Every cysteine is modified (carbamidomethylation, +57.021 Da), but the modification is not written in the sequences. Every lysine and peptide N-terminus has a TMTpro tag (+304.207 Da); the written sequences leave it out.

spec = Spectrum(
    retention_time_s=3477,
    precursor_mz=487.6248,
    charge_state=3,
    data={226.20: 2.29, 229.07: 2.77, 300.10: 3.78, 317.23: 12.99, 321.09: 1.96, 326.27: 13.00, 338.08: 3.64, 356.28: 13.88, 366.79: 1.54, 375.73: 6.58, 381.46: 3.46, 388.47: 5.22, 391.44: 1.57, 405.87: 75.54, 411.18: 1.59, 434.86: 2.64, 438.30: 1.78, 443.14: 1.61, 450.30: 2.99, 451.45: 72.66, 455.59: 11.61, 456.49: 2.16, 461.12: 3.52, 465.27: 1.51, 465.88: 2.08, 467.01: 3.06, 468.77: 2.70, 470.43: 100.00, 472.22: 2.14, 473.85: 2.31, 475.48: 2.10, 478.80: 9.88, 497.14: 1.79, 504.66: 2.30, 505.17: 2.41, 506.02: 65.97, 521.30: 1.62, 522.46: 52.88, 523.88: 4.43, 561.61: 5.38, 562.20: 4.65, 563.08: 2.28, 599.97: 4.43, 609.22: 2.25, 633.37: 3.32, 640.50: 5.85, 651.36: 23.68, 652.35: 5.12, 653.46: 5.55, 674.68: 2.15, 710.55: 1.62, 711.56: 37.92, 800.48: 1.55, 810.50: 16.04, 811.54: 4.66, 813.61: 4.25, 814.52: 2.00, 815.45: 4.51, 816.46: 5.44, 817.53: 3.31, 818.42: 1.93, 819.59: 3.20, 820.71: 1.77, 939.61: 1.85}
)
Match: YTAAVEAK
Probability correct: 99%
Theoretical neutral mass: 1459.8532 Da
Precursor error: -0.4 ppm
Explained intensity: 74%
Bonds covered: 5 of 7
Source protein: Prohibitin-2 (Phb2, O35129)
Residues: 193-200
Taxon: Mus musculus
Peaks accounted for: 451.45: y1, 522.46: y2, 651.36: y3, 326.27: y3(2+), 640.50: b3, 711.56: b4, 356.28: b4(2+), 810.50: b5, 405.87: b5(2+), 939.61: b6, 470.43: b6(2+), 506.02: b7(2+), 652.35: y3+i, 811.54: b5+i

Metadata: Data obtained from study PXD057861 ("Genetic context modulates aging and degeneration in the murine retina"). This sample is of Mus musculus origin. Proteomics part of a multi-omics study of retinal aging across nine genetically diverse mouse strains (C57BL/6J, 129S1/SvImJ, NZO/HlLtJ, WSB/EiJ, CAST/EiJ, PWK/PhJ, NOD/ShiLtJ, A/J, BALB/cJ) at 4, 12 and 18+ months in both sexes. Retinal samples were randomized into TMTpro 16-plex multiplexes with a pooled carrier channel, so each run mixes strains and ages. The sample: material: retina; mixed conditions: nine mouse strains at 4, 12 and 18 months, both sexes, plus pooled carrier channel. Protease for the digest: trypsin. MS/MS on Orbitrap Eclipse, fragmentation by CID. Fragments were measured at unit resolution, so match them within 0.5 m/z.